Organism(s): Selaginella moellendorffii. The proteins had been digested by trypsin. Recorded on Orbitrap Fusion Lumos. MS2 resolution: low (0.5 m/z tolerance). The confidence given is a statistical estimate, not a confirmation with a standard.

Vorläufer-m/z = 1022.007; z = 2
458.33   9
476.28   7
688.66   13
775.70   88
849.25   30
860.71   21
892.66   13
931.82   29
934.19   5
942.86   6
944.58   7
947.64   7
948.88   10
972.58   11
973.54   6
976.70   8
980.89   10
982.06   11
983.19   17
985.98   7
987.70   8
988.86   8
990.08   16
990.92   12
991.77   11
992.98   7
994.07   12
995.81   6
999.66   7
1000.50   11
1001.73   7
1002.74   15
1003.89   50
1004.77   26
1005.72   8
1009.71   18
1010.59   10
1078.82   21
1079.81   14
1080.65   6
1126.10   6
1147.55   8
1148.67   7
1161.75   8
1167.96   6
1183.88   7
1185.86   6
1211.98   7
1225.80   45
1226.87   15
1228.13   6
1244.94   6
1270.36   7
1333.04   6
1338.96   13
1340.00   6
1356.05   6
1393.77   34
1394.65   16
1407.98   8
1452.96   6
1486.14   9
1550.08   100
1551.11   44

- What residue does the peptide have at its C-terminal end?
  Residue: arginine (R).

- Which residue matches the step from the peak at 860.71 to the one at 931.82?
  Here the gap is 71.11, a match for alanine (A) with its residue mass of 71.04.

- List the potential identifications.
  GTTSFPNLFM[+15.9949]AGDWIITR
Reliability: confident, 99%

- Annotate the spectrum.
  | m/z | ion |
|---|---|
| 688.66 | y5 |
| 775.70 | y13++ |
| 849.25 | y14++ |
| 860.71 | y7 |
| 892.66 | y15++ |
| 931.82 | y8 |
| 934.19 | y16-H2O++ |
| 947.64 | b9-H2O |
| 1078.82 | y9 |
| 1079.81 | y9 isotope |
| 1183.88 | b11 |
| 1225.80 | y10 |
| 1226.87 | y10 isotope |
| 1338.96 | y11 |
| 1340.00 | y11 isotope |
| 1452.96 | y12 |
| 1550.08 | y13 |
| 1551.11 | y13 isotope |

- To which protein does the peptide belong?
  Amine oxidase domain-containing protein (SELMODRAFT_74261, D8QPG6), residues 451 to 468; number of other genes with the same peptide: 1.

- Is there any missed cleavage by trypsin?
  None were missed.